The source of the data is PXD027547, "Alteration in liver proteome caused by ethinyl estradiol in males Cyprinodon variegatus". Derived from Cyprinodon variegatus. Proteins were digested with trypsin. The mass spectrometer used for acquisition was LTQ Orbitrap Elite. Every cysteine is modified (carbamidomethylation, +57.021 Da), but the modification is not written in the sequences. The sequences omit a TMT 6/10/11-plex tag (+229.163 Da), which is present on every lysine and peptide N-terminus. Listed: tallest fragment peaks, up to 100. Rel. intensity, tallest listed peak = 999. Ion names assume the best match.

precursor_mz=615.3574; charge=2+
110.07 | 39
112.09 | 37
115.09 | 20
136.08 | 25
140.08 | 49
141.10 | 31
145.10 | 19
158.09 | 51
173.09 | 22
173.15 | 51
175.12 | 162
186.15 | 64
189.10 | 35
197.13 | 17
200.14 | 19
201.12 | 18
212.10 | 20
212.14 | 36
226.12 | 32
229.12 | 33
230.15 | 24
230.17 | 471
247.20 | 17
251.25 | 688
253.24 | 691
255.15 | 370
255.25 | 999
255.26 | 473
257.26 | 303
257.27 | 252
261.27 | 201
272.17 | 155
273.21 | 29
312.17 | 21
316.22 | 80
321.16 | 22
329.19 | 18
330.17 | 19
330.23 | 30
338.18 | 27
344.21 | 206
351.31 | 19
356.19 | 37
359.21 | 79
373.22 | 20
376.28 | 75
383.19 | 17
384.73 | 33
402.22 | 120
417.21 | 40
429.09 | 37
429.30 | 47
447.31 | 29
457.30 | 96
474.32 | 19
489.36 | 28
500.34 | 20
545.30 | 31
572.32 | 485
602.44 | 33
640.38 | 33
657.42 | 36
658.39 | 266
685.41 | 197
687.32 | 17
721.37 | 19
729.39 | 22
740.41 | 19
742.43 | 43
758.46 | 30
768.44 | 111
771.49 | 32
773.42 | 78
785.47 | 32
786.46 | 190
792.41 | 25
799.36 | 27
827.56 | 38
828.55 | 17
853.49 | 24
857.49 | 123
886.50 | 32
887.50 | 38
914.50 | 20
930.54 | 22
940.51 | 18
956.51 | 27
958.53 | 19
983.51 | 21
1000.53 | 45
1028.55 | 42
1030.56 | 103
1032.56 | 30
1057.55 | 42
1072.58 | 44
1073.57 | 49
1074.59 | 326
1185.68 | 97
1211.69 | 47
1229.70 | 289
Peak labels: 175.12 is y1 +R, 272.17 is y2 +P, 373.22 is y3 +T, 545.30 is y5 +TA, 658.39 is y6 +L, 773.42 is y7 +D, 886.50 is y8 +I, 344.21 is b1 +N, 457.30 is b2 +I, 572.32 is b3 +D, 685.41 is b4 +L, 786.46 is b5 +T, 857.49 is b6 +A, 158.09 is y1-NH3, 255.15 is y2-NH3, 356.19 is y3-NH3, 640.38 is y6-H2O, 768.44 is b5-H2O, 316.22 is a1, 429.30 is a2, 657.42 is a4, 758.46 is a5, 1229.70 is prec, 330.17 is internal-DLT, 112.09 is Imm-R-NH3, 230.17 is tag ion
Candidate: NIDLTATPR
Posterior probability: 99%
PTMs: only the fixed ones
Chemical formula: C50[13C]4H93N14[15N]O17
Calculated monoisotopic mass: 1228.6978 Da
Mass error: +2.0 ppm
Bond coverage: 8 of 8
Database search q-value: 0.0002
Stretches of unproven order: none